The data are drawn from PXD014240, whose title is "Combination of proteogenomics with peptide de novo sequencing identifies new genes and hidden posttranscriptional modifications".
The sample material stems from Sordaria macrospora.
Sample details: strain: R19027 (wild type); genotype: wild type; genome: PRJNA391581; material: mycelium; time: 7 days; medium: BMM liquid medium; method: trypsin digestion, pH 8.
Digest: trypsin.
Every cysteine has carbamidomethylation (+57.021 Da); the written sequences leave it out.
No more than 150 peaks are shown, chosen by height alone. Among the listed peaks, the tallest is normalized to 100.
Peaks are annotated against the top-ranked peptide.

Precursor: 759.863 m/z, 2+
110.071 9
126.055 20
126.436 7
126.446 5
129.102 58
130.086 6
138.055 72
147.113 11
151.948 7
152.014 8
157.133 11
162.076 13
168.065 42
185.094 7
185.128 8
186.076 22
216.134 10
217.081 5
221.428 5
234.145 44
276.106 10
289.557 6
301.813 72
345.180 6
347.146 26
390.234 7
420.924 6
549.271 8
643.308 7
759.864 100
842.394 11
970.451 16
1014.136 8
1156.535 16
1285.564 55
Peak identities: 129.10 = y1-H2O, 130.09 = y1-NH3, 147.11 = y1, 157.13 = a2, 185.13 = b2, 216.13 = y2-H2O, 234.15 = y2, 345.18 = y3-H2O, 549.27 = y4, 759.86 = precursor(2+), 842.39 = b7, 970.45 = b8, 1156.54 = b9, 1285.56 = b10
ID: ALEQERDQWESK (prob. 99%)
Calculated monoisotopic mass: 1517.7110 Da; Share of listed intensity explained: 50%; Cleavages seen: 6 of 11; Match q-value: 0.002; From protein: Tropomyosin (SMACR_07536, A0A8S9A0W7); Precursor neutral mass: 1517.711 Da; Cleavage: one end was not made by the enzyme; Order not fixed by the main ion series: A1-L2, E3-D7